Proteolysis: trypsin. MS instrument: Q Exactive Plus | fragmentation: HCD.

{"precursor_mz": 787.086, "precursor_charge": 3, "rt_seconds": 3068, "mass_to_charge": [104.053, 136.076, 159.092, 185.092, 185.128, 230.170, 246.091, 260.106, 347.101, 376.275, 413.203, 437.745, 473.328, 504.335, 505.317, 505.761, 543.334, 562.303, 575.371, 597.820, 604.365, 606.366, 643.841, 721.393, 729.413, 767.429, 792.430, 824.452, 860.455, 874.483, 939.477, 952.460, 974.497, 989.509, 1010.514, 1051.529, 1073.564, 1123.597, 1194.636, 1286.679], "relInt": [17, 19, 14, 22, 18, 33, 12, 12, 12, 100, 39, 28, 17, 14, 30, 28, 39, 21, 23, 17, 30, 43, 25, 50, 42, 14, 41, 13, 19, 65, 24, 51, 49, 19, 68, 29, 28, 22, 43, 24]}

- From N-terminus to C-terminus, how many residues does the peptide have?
  Number of residues: 17.

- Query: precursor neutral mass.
  A neutral mass of 2358.236 Da follows from (m/z − 1.00728) × 3.

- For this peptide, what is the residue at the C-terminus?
  Lysine (K).

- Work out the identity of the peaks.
  y1 at 376.275, y6 at 874.483, b6 at 974.497, b4 at 729.413, internal PSID at 413.203, b3 at 543.334, whole tag at 230.170, b7 at 1073.564, y6++ at 437.745, y10++ at 643.841, y10 at 1286.679, y3 at 575.371, internal PS at 185.092, b5 at 860.455, y7 at 989.509, Imm-M at 104.053, Imm-W at 159.092, y2 at 504.335, internal MN at 246.091

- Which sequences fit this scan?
  #1 (tmt)-DVVWMNVPSIDPSDAQK(tmt) (99%)
Likely also present: (tmt)-VFQYGDAIAIVC(cam)ADTEK(tmt) [z=3] - y2 at 505.317, b3 at 604.365, y3 at 606.366, y4 at 721.393, b4 at 767.429, y5 at 792.430, b5 at 824.452, b6 at 939.477, y6 at 952.460, b7 at 1010.514, y7 at 1051.529, b8 at 1123.597, b9 at 1194.636